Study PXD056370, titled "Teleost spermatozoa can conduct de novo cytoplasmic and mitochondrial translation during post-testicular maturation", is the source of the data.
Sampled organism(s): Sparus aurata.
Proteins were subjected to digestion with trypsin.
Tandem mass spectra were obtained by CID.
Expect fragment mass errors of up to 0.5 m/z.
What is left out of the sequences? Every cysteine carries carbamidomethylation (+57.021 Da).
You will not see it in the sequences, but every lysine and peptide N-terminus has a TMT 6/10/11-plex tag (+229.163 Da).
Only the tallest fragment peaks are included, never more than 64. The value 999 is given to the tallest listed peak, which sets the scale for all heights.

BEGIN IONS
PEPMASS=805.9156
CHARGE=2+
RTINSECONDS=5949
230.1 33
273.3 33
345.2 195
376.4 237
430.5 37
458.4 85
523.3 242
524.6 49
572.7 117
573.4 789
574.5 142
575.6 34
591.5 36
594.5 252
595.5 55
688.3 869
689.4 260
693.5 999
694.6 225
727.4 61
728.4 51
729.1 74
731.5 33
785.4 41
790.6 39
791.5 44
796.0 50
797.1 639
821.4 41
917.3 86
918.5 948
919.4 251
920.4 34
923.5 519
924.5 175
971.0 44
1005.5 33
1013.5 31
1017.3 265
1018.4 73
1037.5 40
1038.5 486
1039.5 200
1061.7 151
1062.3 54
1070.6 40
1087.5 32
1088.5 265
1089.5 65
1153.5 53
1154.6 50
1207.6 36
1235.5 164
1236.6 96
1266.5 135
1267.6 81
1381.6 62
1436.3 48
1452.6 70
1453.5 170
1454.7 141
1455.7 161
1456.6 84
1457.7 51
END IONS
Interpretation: DLDDDDVAFK
Estimated probability: 0.99
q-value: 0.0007
Protein: Translation machinery associated 7 homolog (tma7, A0A671UFT7)
Residues: 21-30
Species: Sparus aurata
Neutral mass: 1609.817 Da
Order not fixed by the main ion series: none
Annotation:
  376.4 y1
  523.3 y2
  594.5 y3
  693.5 y4
  923.5 y6
  1038.5 y7
  1153.5 y8
  1266.5 y9
  345.2 b1
  458.4 b2
  573.4 b3
  688.3 b4
  918.5 b6
  1017.3 b7
  1088.5 b8
  1235.5 b9
  790.6 y5-H2O
  791.5 y5-NH3
  785.4 b5-H2O
  1070.6 b8-H2O
  1207.6 a9
  797.1 precursor-H2O(2+)
  574.5 b3 isotope
  595.5 y3 isotope
  689.4 b4 isotope
  694.6 y4 isotope
  919.4 b6 isotope
  924.5 y6 isotope
  1018.4 b7 isotope
  1039.5 y7 isotope
  1089.5 b8 isotope
  1236.6 b9 isotope
  1267.6 y9 isotope